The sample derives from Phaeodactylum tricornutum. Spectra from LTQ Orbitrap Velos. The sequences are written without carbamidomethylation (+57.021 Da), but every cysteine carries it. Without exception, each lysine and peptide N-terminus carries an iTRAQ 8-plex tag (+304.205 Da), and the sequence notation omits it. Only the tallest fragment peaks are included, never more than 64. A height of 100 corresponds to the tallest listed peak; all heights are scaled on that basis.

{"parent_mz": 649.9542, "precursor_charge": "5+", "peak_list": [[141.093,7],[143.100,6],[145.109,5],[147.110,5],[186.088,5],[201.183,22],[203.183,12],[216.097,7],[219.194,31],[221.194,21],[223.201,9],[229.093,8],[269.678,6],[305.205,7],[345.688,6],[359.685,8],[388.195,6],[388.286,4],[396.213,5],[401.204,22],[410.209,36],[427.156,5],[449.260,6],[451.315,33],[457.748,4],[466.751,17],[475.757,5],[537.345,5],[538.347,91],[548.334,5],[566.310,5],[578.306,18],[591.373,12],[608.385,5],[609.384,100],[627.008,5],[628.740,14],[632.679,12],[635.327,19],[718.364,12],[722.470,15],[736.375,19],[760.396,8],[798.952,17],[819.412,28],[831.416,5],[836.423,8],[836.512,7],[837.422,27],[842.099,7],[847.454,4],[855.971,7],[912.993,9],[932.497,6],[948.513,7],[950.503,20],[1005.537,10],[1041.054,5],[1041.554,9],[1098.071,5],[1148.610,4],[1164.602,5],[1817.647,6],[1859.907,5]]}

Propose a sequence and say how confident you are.
SGEGTTLVDKNNANANTNNLASK (prob. 0.99)

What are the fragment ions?
- 451.315: y1
- 538.347: y2
- 269.678: y2++
- 609.384: y3
- 722.470: y4
- 836.512: y5
- 449.260: b2
- 578.306: b3
- 635.327: b4
- 736.375: b5
- 837.422: b6
- 950.503: b7
- 1164.602: b9
- 798.952: b10++
- 855.971: b11++
- 912.993: b12++
- 948.513: b13++
- 1005.537: b14++
- 1041.054: b15++
- 1098.071: b16++
- 1148.610: b17++
- 591.373: y3-H2O
- 718.364: b5-H2O
- 819.412: b6-H2O
- 932.497: b7-H2O
- 847.454: b11-NH3++
- 186.088: int NA
- 216.097: int NT
- 229.093: int NN
- 548.334: int DK
- 1041.554: b15++ isotope

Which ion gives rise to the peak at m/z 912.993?
Peak m/z 912.993 -> b12++: the first 12 residues (SGEGTTLVDKNN), charge 2+.